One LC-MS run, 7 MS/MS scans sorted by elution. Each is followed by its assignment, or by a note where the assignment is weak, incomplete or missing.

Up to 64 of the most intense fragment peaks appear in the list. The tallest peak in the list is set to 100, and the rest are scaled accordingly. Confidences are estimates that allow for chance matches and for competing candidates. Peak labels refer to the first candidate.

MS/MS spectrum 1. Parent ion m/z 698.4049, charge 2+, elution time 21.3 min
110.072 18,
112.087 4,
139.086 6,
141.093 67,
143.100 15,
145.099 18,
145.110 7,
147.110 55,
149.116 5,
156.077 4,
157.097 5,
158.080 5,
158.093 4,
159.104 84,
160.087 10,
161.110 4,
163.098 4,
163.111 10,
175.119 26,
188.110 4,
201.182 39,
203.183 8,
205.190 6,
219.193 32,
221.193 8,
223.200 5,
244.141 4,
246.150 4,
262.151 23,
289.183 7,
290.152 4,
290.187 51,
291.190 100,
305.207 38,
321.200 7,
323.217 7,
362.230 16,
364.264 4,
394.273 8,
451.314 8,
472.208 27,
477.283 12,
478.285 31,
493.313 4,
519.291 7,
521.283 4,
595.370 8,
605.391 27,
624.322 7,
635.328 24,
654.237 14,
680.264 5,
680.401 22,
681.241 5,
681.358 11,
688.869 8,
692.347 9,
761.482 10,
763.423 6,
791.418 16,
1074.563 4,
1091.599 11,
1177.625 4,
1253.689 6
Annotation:
mz,ion
451.314,y1
605.391,y3
761.482,y5
362.230,b1
635.328,b4
692.347,b5
791.418,b6
763.423,a6
Best match: [+304.2054]-GTGN[+0.9840]GVPGK[+304.2054]
Confidence: 45%

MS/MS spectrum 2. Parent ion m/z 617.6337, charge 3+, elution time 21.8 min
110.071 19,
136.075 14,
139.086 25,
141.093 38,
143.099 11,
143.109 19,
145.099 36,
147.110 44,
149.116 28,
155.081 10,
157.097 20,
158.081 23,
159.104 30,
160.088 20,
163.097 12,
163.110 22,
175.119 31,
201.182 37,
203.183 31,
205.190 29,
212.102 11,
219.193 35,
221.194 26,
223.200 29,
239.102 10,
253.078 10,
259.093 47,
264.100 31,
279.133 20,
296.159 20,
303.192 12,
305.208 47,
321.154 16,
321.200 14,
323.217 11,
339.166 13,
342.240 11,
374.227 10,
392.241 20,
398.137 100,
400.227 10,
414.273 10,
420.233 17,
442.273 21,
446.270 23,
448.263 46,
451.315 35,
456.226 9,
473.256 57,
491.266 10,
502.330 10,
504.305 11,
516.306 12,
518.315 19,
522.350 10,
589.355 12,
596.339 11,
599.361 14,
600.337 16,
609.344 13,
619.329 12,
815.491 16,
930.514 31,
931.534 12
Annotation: nothing assigned
Best match: unidentified

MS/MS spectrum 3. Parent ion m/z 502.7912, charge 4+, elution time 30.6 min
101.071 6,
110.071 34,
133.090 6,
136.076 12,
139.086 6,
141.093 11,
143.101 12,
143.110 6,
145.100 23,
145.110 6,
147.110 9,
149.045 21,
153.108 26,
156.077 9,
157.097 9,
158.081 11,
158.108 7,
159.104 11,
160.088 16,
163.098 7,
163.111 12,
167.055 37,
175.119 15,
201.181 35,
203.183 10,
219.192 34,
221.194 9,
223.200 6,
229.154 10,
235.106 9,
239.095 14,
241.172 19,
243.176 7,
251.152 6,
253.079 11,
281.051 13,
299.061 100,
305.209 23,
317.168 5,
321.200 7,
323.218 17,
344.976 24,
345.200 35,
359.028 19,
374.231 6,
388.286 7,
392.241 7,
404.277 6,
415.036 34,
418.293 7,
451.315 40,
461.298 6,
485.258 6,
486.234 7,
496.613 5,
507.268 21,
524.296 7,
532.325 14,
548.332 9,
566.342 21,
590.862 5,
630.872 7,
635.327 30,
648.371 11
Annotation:
mz,ion
451.315,y1
566.342,y2
630.872,y5(2+)
392.241,b1
507.268,b2
635.327,b3
590.862,b5(2+)
648.371,b6(2+)
548.332,y2-H2O
101.071,immonium Q
305.209,cleaved tag
Best match: [+304.2054]-SDQLK[+304.2054]DFDK[+304.2054]
Confidence: 99%
Modified residues: an iTRAQ 8-plex tag on the N-terminus, an iTRAQ 8-plex tag on K5 and an iTRAQ 8-plex tag on K9; Precursor error: -2.4 ppm; Matched intensity: 18%

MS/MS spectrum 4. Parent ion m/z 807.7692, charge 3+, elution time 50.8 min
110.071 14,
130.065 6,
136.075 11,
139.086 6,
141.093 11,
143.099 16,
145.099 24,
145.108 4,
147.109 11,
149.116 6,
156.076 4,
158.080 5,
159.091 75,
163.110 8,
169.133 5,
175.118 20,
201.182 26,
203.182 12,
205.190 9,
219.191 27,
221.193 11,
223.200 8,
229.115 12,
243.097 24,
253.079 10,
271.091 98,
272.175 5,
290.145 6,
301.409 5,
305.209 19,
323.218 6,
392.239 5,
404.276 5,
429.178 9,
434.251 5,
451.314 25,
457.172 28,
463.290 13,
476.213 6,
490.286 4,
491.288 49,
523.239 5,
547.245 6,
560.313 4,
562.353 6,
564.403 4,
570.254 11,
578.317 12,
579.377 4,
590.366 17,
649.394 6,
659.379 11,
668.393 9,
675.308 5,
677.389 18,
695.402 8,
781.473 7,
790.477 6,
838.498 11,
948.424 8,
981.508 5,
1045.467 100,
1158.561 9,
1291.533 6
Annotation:
mz,ion
451.314,y1
579.377,y2
981.508,y6
392.239,b1
668.393,b3
781.473,b4
838.498,b5
562.353,y2-NH3
136.075,immonium Y
305.209,cleaved tag
Best match: [+304.2054]-SLYIGPVQMFGSEEQK[+304.2054]
Confidence: 80%

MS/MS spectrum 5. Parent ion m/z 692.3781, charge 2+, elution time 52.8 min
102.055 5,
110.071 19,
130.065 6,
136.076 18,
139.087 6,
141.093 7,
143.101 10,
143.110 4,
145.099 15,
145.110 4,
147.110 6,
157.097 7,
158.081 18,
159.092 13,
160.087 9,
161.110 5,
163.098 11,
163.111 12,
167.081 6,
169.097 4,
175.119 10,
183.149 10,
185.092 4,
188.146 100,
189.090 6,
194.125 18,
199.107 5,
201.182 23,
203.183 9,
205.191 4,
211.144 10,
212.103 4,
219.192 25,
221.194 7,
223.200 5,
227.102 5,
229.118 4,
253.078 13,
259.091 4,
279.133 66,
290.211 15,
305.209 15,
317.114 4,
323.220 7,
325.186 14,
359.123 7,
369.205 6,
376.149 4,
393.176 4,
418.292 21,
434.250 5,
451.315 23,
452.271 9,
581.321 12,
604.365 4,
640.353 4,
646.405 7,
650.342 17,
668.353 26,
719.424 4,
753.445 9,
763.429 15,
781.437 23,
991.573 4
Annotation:
mz,ion
279.133,y2
393.176,y3
581.321,b2
668.353,b3
781.437,b4
991.573,b6
376.149,y3-NH3
650.342,b3-H2O
763.429,b4-H2O
640.353,a3
753.445,a4
325.186,internal PIN
102.055,immonium E
136.076,immonium Y
305.209,cleaved tag
Best match: [+304.2054]-FESIPINPY
Confidence: 98%
Modified residues: an iTRAQ 8-plex tag on the N-terminus; Precursor error: +2.0 ppm; Matched intensity: 30%

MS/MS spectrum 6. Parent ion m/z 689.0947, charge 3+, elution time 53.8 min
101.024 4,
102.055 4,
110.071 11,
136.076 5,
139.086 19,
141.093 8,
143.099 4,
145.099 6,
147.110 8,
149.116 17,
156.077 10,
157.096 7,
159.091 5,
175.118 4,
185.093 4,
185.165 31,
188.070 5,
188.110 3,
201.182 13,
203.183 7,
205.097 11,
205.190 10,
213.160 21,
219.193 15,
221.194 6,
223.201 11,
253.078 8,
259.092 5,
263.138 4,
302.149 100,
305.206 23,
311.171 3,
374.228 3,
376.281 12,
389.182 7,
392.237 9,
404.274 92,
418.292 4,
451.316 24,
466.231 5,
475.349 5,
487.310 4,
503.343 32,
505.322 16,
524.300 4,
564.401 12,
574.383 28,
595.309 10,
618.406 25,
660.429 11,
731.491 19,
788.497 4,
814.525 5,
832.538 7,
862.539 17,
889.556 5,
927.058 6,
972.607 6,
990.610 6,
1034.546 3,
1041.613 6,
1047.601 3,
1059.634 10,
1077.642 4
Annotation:
mz,ion
451.316,y1
564.401,y2
862.539,y12(2+)
927.058,y13(2+)
213.160,b2
185.165,a2
102.055,immonium E
Best match: IVEPNIRPIVQELLK[+304.2054]
Confidence: 60%

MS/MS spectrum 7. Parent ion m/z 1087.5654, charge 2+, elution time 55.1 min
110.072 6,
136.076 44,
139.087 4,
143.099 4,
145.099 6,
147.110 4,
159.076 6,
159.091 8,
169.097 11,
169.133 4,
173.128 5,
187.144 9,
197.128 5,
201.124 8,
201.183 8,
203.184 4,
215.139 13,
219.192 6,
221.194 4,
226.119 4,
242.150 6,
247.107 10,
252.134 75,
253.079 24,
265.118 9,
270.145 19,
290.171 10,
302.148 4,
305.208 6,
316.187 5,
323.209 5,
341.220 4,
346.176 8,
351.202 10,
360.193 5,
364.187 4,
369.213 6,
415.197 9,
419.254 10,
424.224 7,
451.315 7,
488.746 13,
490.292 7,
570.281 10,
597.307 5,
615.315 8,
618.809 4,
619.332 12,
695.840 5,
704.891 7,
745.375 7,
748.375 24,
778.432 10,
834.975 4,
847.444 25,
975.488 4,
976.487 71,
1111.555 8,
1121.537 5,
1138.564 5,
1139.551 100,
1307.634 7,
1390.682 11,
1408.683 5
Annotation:
mz,ion
290.171,y3
419.254,b1
490.292,b2
619.332,b3
748.375,b4
847.444,b5
976.487,b6
1139.551,b7
1307.634,b9
1408.683,b10
1121.537,b7-H2O
1390.682,b10-H2O
1111.555,a7
159.076,internal TG
169.097,internal PA
173.128,internal TV-CO
187.144,internal TI-CO
197.128,internal TI-H2O
201.124,internal TV
215.139,internal TI
247.107,internal YT-H2O
252.134,internal PAT-H2O
265.118,internal YT
270.145,internal PAT
316.187,internal TIT
346.176,internal TVY-H2O
364.187,internal TVY
369.213,internal PATV
136.076,immonium Y
Best match: [+304.2054]-NAEEVEYPATVYTITGL
Confidence: 99%
Modified residues: an iTRAQ 8-plex tag on the N-terminus; Precursor error: +3.0 ppm; Matched intensity: 70%

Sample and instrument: Species: Penaeus vannamei. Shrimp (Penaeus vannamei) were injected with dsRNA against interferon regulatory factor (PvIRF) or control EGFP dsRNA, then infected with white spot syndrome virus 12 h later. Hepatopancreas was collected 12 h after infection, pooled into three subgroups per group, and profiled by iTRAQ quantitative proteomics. Sample conditions: material: hepatopancreas; treatment: white spot syndrome virus infection; time: 12 h post infection. Enzymatic digestion was performed using trypsin. Instrument for these spectra: Q Exactive HF.